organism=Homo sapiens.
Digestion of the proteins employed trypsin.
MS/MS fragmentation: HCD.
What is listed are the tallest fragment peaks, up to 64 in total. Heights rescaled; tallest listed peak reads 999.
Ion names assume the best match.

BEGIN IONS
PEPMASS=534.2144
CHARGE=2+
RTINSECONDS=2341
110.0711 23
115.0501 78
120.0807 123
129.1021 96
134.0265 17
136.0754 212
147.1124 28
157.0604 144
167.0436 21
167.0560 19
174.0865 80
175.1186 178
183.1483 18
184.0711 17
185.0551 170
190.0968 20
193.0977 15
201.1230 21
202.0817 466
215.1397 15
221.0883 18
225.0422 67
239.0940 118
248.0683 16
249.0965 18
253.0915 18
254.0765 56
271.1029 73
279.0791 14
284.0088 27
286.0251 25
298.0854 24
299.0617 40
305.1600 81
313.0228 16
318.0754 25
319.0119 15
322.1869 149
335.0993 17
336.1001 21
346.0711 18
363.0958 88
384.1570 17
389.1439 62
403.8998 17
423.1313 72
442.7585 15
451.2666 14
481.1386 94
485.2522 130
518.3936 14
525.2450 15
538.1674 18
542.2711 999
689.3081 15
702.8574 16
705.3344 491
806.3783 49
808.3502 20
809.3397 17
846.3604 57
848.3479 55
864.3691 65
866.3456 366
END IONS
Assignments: 542.2711 is y4, 705.3344 is y5, 136.0754 is imm. Y, 175.1186 is y1, 185.0551 is b2-H2O, 322.1869 is y2, 485.2522 is y3, 120.0807 is imm. F, 363.0958 is b3, 305.1600 is y2-NH3, 346.0711 is b3-NH3, 384.1570 is internal YGY, 335.0993 is a3, 525.2450 is y4-NH3
Peptide matches:
  SN[Deamidated]C[Carbamidomethyl]YGYFR | confident
Chemical formula: C47H62N12O15S; Theoretical neutral mass: 1066.4178 Da; Precursor error: -3.4 ppm; Bond coverage: 5 of 7; Protein: Regenerating islet-derived protein 4 (REG4, Q9BYZ8); Position in protein: 39-46; Protein's organism: Homo sapiens